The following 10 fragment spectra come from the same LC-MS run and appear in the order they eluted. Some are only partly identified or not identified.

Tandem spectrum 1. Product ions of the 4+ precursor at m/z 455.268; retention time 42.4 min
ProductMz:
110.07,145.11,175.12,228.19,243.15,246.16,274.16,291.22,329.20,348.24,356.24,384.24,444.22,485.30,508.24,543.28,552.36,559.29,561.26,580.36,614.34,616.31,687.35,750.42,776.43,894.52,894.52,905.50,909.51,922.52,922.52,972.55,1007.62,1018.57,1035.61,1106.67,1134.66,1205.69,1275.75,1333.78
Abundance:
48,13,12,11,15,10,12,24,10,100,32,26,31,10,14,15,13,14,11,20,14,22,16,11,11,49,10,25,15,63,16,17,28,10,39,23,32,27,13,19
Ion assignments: nothing assigned
ID: unidentified

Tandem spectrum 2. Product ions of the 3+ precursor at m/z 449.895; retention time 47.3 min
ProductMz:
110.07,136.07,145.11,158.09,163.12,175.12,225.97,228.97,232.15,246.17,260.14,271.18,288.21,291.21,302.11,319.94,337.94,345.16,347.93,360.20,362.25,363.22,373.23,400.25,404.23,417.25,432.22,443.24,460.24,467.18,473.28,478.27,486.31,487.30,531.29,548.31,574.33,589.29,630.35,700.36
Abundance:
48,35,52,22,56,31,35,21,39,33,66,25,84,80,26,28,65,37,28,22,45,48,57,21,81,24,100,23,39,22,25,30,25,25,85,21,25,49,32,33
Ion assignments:
mz,ion
175.12,y1
288.21,y2
589.29,y5
432.22,b3
531.29,b4
630.35,b5
158.09,y1-NH3
271.18,y2-NH3
404.23,a3
ID: [iTRAQ4plex]-TGEVVEEGDLR
Reliability: strong

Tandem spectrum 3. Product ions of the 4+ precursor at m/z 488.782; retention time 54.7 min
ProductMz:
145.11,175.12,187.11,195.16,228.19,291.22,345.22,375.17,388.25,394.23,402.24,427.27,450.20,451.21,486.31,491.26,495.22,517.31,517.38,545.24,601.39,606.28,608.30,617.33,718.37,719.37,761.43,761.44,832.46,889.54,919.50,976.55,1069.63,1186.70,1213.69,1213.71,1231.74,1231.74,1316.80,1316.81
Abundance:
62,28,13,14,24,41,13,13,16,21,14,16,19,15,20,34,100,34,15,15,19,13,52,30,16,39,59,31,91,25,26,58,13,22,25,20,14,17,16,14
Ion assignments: nothing assigned
ID: unassigned

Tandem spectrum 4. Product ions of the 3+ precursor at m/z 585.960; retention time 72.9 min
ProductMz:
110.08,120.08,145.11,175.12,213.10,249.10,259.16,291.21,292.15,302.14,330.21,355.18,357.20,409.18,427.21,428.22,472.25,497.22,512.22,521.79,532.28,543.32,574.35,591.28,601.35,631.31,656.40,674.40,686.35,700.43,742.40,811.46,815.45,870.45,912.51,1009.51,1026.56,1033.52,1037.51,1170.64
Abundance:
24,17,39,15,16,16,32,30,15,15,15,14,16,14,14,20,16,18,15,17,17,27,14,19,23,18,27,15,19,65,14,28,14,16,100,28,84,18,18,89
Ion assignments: nothing assigned
ID: no reliable match

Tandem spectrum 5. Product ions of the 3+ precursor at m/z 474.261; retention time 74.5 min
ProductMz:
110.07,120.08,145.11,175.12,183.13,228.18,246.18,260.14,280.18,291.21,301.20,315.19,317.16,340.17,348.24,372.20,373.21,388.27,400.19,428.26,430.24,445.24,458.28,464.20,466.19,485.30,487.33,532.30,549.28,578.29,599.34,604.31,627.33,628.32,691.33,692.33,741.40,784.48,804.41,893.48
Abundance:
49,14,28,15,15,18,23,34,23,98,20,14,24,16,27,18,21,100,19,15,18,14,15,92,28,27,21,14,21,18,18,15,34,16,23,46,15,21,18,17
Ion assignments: nothing assigned
ID: no reliable match

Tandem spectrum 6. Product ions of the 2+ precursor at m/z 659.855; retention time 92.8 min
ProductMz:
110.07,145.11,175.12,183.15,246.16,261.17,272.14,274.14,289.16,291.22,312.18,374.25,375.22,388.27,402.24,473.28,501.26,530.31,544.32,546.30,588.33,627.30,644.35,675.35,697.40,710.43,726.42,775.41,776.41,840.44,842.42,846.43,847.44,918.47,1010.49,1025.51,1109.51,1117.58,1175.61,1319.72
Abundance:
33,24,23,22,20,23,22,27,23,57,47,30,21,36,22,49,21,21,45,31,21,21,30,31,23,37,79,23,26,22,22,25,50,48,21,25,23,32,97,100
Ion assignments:
mz,ion
175.12,y1
775.41,y7
1117.58,y11
289.16,b2
402.24,b3
473.28,b4
544.32,b5
675.35,b6
261.17,a2
374.25,a3
ID: [iTRAQ4plex]-GSLAAMVVAAER
Reliability: strong

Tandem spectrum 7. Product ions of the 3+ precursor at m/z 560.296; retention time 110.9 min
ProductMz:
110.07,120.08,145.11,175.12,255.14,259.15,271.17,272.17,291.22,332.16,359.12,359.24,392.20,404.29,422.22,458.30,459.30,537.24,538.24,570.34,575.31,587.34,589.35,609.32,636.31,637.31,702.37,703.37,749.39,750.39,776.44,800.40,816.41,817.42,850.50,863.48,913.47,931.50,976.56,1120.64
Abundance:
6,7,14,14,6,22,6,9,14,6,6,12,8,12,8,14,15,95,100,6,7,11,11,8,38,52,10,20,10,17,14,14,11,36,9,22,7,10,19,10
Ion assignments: nothing assigned
ID: no reliable match

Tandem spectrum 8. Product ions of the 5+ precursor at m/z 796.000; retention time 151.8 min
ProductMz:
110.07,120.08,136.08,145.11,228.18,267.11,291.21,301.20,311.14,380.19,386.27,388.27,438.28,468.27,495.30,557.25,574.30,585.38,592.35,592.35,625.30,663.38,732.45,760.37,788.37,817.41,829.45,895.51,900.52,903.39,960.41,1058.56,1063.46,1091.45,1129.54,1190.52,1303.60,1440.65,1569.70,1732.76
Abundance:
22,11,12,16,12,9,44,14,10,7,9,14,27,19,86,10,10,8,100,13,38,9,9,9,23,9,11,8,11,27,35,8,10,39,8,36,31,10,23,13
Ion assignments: nothing assigned
ID: unassigned

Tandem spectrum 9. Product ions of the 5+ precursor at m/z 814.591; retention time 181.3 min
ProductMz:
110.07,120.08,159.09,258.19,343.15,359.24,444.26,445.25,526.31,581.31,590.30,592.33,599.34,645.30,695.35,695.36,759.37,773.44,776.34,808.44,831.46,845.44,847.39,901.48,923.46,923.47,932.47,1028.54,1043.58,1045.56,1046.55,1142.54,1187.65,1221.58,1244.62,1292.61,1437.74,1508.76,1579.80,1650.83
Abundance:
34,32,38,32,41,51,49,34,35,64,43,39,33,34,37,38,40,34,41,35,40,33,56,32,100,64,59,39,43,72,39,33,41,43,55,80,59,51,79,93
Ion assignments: nothing assigned
ID: no reliable match

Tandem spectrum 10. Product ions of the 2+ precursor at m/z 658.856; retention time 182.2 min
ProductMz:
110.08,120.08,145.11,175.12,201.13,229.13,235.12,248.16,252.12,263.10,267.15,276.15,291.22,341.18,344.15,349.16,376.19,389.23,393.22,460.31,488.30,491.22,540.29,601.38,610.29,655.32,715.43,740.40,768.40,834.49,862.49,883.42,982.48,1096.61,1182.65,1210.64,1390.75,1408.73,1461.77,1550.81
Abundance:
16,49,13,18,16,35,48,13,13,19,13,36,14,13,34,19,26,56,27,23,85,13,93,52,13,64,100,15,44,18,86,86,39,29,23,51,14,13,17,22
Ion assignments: nothing assigned
ID: not identified

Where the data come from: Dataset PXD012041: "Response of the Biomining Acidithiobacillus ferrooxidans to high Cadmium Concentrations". Source species: Acidithiobacillus ferrooxidans ATCC 53993. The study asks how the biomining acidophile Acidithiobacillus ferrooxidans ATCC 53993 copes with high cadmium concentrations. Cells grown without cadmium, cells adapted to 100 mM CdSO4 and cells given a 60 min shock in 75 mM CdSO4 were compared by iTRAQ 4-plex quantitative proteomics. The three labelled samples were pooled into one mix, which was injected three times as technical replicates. Conditions of this sample: strain: ATCC 53993; material: cells; itraq mix: control (114), adapted to 100 mM CdSO4 (115), 60 min shock in 75 mM CdSO4 (116). Protease for the digest: trypsin. Spectra from TripleTOF 5600.